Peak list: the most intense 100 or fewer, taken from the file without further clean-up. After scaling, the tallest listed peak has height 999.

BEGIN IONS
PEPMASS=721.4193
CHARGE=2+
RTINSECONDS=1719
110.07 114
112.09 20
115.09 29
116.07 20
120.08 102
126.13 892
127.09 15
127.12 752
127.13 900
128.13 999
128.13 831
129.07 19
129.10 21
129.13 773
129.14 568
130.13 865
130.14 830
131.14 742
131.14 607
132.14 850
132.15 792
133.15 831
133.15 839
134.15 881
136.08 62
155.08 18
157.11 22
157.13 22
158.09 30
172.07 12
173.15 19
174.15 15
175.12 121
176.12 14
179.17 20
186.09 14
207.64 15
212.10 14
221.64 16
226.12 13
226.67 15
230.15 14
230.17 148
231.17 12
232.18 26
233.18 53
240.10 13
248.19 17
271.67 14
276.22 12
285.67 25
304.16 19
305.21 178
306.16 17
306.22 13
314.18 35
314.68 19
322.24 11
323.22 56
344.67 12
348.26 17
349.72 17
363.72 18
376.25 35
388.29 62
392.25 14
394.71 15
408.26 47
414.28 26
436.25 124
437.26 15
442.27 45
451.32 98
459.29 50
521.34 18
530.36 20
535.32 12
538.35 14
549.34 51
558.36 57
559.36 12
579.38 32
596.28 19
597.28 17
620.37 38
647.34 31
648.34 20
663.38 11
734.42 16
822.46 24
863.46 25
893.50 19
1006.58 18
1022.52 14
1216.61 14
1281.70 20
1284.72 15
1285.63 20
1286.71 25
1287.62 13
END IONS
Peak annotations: 451.32 y1 +K[+304.2071] | 579.38 y2 +Q | 822.46 y4 +NE | 893.50 y5 +A | 1006.58 y6 +I | 436.25 b1 +[+304.2071]-M | 549.34 b2 +I | 620.37 b3 +A | 734.42 b4 +N | 863.46 b5 +E | 408.26 a1 | 521.34 a2 | 305.21 whole tag | 126.13 reporter | 127.12 reporter | 127.13 reporter | 128.13 reporter | 128.13 reporter | 129.13 reporter | 129.14 reporter | 130.13 reporter | 130.14 reporter | 131.14 reporter | 131.14 reporter | 132.14 reporter | 132.15 reporter | 133.15 reporter | 133.15 reporter | 134.15 reporter | 306.22 whole tag M+1 | 437.26 b1 M+1
Putative IDs: {"[+304.2071]-MIANEQK[+304.2071]": "near certain"}
Mods: a TMTpro tag on the N-terminus and a TMTpro tag on K7
Molecular formula: C50[13C]14H110N12[15N]4O18S
Bonds covered: 6 of 6
Organism: Homo sapiens
Observed mass: 1440.824 Da

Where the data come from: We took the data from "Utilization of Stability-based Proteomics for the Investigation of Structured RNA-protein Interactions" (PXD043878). Sample species: Homo sapiens. For digestion, trypsin was used. How were the spectra acquired? On Orbitrap Exploris 480, using HCD.